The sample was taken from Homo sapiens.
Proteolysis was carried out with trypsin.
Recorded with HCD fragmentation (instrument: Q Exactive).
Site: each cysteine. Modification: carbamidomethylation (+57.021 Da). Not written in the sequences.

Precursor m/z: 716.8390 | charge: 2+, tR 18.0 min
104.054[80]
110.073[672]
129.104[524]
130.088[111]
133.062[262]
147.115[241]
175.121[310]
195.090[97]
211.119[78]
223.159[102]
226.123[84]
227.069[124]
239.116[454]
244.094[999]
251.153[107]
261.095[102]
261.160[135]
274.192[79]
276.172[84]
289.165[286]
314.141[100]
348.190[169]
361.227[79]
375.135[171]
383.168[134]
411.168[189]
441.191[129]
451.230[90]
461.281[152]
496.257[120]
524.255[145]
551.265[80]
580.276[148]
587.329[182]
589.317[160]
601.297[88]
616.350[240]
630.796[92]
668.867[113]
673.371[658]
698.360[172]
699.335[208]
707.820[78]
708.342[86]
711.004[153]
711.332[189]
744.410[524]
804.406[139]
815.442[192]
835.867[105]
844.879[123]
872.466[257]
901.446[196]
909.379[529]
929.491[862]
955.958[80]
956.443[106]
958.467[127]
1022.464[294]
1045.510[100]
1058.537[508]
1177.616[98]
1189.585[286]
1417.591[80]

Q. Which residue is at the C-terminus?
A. Arginine, R.

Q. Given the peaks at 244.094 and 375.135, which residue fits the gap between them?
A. Gap of 131.041 observed, consistent with residue mass 131.040 for methionine (M).

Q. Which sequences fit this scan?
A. DQMEGGAAGPSASVR
Confidence: secure

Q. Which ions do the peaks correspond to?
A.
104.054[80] [imm. M]
110.073[672] [n/a]
129.104[524] [n/a]
130.088[111] [n/a]
133.062[262] [n/a]
147.115[241] [n/a]
175.121[310] [y(1)]
195.090[97] [n/a]
211.119[78] [n/a]
223.159[102] [n/a]
226.123[84] [internal-AGP]
227.069[124] [b(2)-NH3]
239.116[454] [n/a]
244.094[999] [b(2)]
251.153[107] [n/a]
261.095[102] [n/a]
261.160[135] [n/a]
274.192[79] [y(2)]
276.172[84] [n/a]
289.165[286] [n/a]
314.141[100] [n/a]
348.190[169] [n/a]
361.227[79] [y(3)]
375.135[171] [b(3)]
383.168[134] [n/a]
411.168[189] [n/a]
441.191[129] [n/a]
451.230[90] [n/a]
461.281[152] [n/a]
496.257[120] [n/a]
524.255[145] [n/a]
551.265[80] [n/a]
580.276[148] [n/a]
587.329[182] [n/a]
589.317[160] [n/a]
601.297[88] [n/a]
616.350[240] [y(6)]
630.796[92] [n/a]
668.867[113] [n/a]
673.371[658] [y(7)]
698.360[172] [n/a]
699.335[208] [n/a]
707.820[78] [precursor-H2O(2+)]
708.342[86] [n/a]
711.004[153] [n/a]
711.332[189] [n/a]
744.410[524] [y(8)]
804.406[139] [n/a]
815.442[192] [y(9)]
835.867[105] [n/a]
844.879[123] [n/a]
872.466[257] [y(10)]
901.446[196] [n/a]
909.379[529] [n/a]
929.491[862] [y(11)]
955.958[80] [n/a]
956.443[106] [n/a]
958.467[127] [n/a]
1022.464[294] [n/a]
1045.510[100] [n/a]
1058.537[508] [y(12)]
1177.616[98] [n/a]
1189.585[286] [y(13)]
1417.591[80] [n/a]

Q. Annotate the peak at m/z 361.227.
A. m/z 361.227: y(3), the last 3 residues (SVR), charge 1+.

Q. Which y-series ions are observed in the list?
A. y1, y2, y3, y6, y7, y8, y9, y10, y11, y12 and y13.